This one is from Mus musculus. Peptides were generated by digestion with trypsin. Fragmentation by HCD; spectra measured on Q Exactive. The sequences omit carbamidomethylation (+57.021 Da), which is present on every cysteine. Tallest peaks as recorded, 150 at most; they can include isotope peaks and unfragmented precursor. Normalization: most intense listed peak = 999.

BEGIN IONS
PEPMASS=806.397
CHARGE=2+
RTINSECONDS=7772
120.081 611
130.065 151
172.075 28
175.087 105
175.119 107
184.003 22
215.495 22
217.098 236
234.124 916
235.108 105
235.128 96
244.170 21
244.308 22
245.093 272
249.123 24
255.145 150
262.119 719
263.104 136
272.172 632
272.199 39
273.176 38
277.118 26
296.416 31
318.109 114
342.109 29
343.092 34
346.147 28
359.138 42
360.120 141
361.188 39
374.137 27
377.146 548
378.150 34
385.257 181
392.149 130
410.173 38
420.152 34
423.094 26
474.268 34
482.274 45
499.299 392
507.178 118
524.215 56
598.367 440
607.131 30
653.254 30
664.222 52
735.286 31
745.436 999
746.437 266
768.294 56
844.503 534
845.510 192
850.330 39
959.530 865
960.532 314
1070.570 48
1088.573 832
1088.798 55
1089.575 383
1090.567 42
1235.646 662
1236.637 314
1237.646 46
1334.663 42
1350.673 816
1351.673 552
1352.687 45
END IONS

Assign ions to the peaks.
y1 +R at 175.119; y2 +P at 272.172; y3 +I at 385.257; y4 +N at 499.299; y5 +V at 598.367; y6 +F at 745.436; y7 +V at 844.503; y8 +D at 959.530; y9 +E at 1088.573; y10 +F at 1235.646; y11 +D at 1350.673; b2 +NF at 262.119; b3 +D at 377.146; b4 +F at 524.215; b5 +E at 653.254; y2-NH3 at 255.145; y4-NH3 at 482.274; y9-H2O at 1070.570; b2-NH3 at 245.093; b3-H2O at 359.138; b3-NH3 at 360.120; b7-NH3 at 850.330; a2 at 234.124; int. FD-CO at 235.108; int. FE-CO at 249.123; int. FD at 263.104; int. FE at 277.118; int. FVN at 361.188; int. DFE-H2O at 374.137; int. DFE at 392.149; int. FDF at 410.173; int. FVNI at 474.268; immonium F at 120.081; a2 iso1 at 235.128; y2 iso1 at 273.176; b3 iso1 at 378.150; y6 iso1 at 746.437; y7 iso1 at 845.510; y8 iso1 at 960.532; y9 iso1 at 1089.575; y11 iso1 at 1351.673; y11 iso2 at 1352.687

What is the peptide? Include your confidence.
#1 NFDFEDVFVNIPR: 0.99

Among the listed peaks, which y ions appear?
y1, y2, y3, y4, y5, y6, y7, y8, y9, y10 and y11.